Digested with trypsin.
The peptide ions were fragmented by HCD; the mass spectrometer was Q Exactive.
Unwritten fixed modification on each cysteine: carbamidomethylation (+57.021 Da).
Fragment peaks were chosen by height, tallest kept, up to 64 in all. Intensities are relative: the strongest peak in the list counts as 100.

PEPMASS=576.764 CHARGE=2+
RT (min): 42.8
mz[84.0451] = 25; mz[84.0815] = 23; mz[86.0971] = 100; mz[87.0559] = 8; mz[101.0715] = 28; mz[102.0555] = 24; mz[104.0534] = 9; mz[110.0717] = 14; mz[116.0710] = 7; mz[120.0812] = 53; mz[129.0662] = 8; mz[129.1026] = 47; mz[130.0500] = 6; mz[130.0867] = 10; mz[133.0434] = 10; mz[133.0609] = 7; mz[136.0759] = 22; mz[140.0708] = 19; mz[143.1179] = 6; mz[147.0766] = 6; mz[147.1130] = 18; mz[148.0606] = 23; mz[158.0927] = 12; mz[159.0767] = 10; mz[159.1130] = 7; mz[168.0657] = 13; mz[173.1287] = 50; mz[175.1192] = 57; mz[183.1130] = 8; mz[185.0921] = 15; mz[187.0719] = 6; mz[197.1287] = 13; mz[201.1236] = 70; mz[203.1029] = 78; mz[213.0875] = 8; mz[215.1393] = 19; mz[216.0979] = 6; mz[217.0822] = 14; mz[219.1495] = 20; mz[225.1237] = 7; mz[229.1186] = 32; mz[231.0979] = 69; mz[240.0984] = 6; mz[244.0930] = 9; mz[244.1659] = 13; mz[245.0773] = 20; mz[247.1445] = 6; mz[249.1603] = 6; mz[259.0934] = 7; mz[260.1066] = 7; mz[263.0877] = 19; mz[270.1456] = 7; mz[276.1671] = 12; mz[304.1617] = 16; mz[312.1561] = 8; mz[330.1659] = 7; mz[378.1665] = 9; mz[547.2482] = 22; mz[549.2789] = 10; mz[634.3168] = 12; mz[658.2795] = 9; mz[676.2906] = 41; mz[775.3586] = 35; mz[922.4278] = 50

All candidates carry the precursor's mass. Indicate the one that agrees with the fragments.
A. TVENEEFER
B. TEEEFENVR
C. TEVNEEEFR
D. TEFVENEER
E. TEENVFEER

Answer: D

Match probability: 99%
Fragment ions: 175.1192 is y(1); 304.1617 is y(2); 547.2482 is y(4); 676.2906 is y(5); 775.3586 is y(6); 922.4278 is y(7); 231.0979 is b(2); 378.1665 is b(3); 158.0927 is y(1)-NH3; 658.2795 is y(5)-H2O; 213.0875 is b(2)-H2O; 203.1029 is a(2); 84.0451 is E-H2O immonium; 87.0559 is N immonium; 102.0555 is E immonium; 120.0812 is F immonium